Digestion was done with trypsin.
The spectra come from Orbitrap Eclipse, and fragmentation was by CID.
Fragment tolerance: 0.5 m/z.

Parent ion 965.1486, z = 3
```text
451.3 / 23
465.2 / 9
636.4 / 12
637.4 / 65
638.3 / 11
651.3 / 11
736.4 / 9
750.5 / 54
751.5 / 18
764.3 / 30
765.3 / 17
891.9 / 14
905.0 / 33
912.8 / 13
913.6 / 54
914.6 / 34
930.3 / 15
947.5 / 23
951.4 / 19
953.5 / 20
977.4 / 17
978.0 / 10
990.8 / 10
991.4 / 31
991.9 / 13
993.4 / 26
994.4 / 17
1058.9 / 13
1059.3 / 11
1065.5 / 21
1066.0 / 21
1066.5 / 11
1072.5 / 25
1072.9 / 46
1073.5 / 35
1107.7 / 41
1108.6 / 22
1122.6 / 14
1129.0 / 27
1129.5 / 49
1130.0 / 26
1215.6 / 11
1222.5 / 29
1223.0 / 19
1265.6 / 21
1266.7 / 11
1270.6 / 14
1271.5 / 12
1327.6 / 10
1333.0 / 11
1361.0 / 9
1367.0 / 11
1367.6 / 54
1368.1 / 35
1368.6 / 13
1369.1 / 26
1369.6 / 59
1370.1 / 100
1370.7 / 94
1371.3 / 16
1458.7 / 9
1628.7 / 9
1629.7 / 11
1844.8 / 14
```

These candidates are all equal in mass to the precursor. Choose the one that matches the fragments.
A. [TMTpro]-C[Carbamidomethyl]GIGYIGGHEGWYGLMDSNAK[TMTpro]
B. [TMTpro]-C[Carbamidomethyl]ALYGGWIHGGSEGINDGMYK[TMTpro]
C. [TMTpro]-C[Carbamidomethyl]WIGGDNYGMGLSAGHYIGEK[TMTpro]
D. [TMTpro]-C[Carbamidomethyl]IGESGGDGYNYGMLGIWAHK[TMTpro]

Chosen: C ([TMTpro]-C[Carbamidomethyl]WIGGDNYGMGLSAGHYIGEK[TMTpro]).

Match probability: 99%
Marked peaks: {"y1": 451.3, "b1": 465.2, "y3": 637.4, "y3 M+1": 638.3, "b2": 651.3, "a3": 736.4, "y4": 750.5, "y4 M+1": 751.5, "b3": 764.3, "b3 M+1": 765.3, "y5": 913.6, "y5 M+1": 914.6, "y15(2+)": 951.4, "b16(2+)": 991.4, "b6": 993.4, "b6 M+1": 994.4, "y18(2+)": 1066.0, "b17(2+)": 1072.9, "y7": 1107.7, "y7 M+1": 1108.6, "b18(2+)": 1129.5, "y20(2+)": 1215.6, "b20(2+)": 1222.5, "y9": 1265.6, "y9 M+1": 1266.7, "b8": 1270.6, "b8 M+1": 1271.5, "b9": 1327.6, "b10": 1458.7, "b12": 1628.7, "b12 M+1": 1629.7}